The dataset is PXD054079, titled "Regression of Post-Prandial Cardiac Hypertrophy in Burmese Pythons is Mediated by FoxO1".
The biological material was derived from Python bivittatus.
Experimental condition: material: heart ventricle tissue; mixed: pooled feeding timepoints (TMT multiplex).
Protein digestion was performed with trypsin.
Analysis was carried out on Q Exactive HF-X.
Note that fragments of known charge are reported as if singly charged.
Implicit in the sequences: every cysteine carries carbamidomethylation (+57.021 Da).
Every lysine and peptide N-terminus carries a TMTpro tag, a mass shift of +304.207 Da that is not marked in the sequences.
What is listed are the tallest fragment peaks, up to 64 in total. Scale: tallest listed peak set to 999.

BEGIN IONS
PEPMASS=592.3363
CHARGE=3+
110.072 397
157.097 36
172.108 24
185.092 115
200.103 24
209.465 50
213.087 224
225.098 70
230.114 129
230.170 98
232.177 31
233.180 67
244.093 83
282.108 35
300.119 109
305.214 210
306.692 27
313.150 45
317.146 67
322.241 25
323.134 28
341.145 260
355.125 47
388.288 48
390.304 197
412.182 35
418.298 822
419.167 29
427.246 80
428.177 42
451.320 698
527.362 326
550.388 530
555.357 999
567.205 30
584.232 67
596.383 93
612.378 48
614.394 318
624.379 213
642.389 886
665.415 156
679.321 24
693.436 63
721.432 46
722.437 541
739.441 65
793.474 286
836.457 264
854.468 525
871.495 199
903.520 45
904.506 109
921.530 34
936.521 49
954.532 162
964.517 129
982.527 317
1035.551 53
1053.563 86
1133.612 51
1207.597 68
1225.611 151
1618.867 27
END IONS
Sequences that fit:
  LHSPDQAGDVK (0.99)
Mods: only the fixed ones; Chemical formula: C65[13C]14H129N17[15N]4O24; Intensity explained: 88%; Backbone bonds with an ion: 10 of 10; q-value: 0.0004; Species: Python bivittatus
Peak annotations:
* 555.36 = b2
* 642.39 = b3
* 418.30 = b1
* 451.32 = y1
* 722.44 = y4
* 550.39 = y2
* 854.47 = b5
* 110.07 = imm. H
* 527.36 = a2
* 614.39 = a3
* 982.53 = b6
* 793.47 = y5
* 836.46 = b5-H2O
* 341.15 = int PDQ
* 213.09 = int PD
* 624.38 = b3-H2O
* 305.21 = whole tag
* 390.30 = a1
* 954.53 = a6
* 665.42 = y3
* 1225.61 = b9
* 964.52 = b6-H2O
* 185.09 = int SP
* 300.12 = int SPD
* 904.51 = y6-NH3
* 1053.56 = b7
* 244.09 = int DQ
* 225.10 = int HS
* 1207.60 = b9-H2O
* 584.23 = int PDQAGD
* 739.44 = b4
* 1035.55 = b7-H2O
* 1133.61 = y8
* 721.43 = b4-H2O
* 903.52 = y6-H2O
* 428.18 = int SPDQ
* 157.10 = int SP-CO
* 282.11 = int SPD-H2O
* 412.18 = int PDQA
* 921.53 = y6
* 172.11 = int QA-CO
* 200.10 = int QA